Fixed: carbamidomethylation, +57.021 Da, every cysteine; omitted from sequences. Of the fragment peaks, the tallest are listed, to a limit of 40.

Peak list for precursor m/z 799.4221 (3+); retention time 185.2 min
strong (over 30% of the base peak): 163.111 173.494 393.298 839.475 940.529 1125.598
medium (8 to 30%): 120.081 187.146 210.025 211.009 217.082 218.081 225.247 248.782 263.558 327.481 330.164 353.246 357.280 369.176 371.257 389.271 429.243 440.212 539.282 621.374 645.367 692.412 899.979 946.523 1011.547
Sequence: TDIVAGSTIDQAVNATFAALVYR, 0.90
Molecular formula: C106H170N28O35
Error: +2.6 ppm
Explained intensity: 35%
Cleavages seen: 9 of 22
Measured neutral mass: 2395.244 Da
Order not fixed by the main ion series: T1-D2, A5-V13, A19-R23
Matched peaks: 120.081: immonium F, 217.082: b2, 330.164: b3, 429.243: b4, 539.282: b6-H2O, 621.374: y5, 692.412: y6, 839.475: y7, 940.529: y8, 1011.547: y9, 1125.598: y10

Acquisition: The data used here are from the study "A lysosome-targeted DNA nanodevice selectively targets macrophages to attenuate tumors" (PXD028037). Species sampled: Mus musculus. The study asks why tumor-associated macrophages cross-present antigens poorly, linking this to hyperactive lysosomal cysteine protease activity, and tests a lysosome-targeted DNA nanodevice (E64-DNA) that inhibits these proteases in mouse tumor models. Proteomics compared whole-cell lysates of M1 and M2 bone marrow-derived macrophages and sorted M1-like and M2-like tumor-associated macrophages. Protease for the digest: trypsin. MS2 spectra: HCD, acquired on Orbitrap Fusion Lumos.